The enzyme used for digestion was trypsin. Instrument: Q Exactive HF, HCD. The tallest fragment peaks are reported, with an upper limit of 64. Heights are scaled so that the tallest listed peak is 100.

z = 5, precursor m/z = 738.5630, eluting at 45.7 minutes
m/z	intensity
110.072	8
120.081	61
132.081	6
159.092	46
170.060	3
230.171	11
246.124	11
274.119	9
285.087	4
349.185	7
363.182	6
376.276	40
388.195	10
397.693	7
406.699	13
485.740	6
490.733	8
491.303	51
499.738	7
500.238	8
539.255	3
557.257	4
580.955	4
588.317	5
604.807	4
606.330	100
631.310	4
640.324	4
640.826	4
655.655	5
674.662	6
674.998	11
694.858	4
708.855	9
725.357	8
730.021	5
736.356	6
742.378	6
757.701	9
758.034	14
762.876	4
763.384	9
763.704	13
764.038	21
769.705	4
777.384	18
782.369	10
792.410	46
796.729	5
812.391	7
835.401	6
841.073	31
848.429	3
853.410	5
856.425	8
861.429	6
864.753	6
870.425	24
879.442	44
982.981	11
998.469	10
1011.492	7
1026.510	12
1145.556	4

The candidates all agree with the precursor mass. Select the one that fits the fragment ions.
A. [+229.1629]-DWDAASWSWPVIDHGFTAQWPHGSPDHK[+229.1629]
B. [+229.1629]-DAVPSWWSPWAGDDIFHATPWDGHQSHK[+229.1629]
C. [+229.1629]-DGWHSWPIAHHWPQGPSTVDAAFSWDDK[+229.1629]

C, that is, [+229.1629]-DGWHSWPIAHHWPQGPSTVDAAFSWDDK[+229.1629].

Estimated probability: 99%
Annotated peaks: y1+ at 376.276; y2+ at 491.303; y3+ at 606.330; y4+ at 792.410; y5+ at 879.442; y6+ at 1026.510; b4+ at 725.357; b4++ at 363.182; b5+ at 812.391; b5++ at 406.699; b6+ at 998.469; b6++ at 499.738; b8++ at 604.807; b9++ at 640.324; b10++ at 708.855; b11++ at 777.384; b12++ at 870.425; b14++ at 982.981; b14+++ at 655.655; b15++ at 1011.492; b15+++ at 674.662; b18+++ at 769.705; b20+++ at 841.073; b21+++ at 864.753; y3-H2O+ at 588.317; y4-NH3++ at 388.195; y5-H2O+ at 861.429; b5-H2O++ at 397.693; b6-H2O++ at 490.733; b7-H2O++ at 539.255; int. SW-CO at 246.124; int. SW at 274.119; int. PSTVD at 500.238; int. PIAHHW at 742.378; H immonium at 110.072; F immonium at 120.081; W immonium at 159.092; whole tag at 230.171; b9++ iso1 at 640.826; b15+++ iso1 at 674.998